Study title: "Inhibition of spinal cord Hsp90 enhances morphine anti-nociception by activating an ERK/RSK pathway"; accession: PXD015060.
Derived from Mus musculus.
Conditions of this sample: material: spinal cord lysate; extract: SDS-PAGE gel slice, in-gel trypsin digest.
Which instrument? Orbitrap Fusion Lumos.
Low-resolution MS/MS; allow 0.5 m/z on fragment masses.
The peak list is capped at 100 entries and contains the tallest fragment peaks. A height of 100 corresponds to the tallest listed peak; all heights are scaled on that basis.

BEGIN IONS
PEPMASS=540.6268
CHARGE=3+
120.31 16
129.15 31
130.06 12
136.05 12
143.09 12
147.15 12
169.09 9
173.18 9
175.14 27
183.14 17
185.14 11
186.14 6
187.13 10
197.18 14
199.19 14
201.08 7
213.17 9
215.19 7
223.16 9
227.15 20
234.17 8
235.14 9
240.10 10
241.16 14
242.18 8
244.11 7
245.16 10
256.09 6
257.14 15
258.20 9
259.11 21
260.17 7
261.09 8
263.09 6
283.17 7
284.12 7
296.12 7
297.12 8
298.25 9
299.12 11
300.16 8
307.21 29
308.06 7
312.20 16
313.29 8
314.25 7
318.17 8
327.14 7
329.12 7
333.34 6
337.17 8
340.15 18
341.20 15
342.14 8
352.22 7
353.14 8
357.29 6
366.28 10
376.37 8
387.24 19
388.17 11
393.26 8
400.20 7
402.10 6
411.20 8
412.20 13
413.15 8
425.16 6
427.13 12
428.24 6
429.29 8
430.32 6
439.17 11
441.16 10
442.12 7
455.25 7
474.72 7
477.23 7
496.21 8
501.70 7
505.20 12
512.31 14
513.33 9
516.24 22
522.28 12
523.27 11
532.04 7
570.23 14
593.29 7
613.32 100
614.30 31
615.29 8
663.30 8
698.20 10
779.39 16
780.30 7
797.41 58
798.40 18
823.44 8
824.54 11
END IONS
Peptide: [-17.0265]-QAEEEKVPLPELVR (very high)
PTMs: ammonia loss on the N-terminus; Calculated mass: 1618.8566 Da; Mass error: +1.2 ppm; Explained intensity: 31%; Backbone bonds with an ion: 8 of 13; Source protein: Ubiquitin carboxyl-terminal hydrolase 5 (Usp5, P56399); Species: Mus musculus; Observed mass: 1618.859 Da; Stretches of unproven order: Q1-A2, K6-V7, P8-L9, P10-E11, L12-V13
Fragment assignments:
m/z 175.14: y1
m/z 183.14: b2
m/z 257.14: y2-NH3
m/z 284.12: a3
m/z 312.20: b3
m/z 387.24: y3
m/z 412.20: y7++
m/z 441.16: b4
m/z 570.23: b5
m/z 613.32: y5
m/z 614.30: y5 isotope
m/z 779.39: b7-H2O
m/z 780.30: b7-H2O isotope
m/z 797.41: b7
m/z 798.40: b7 isotope
m/z 823.44: y7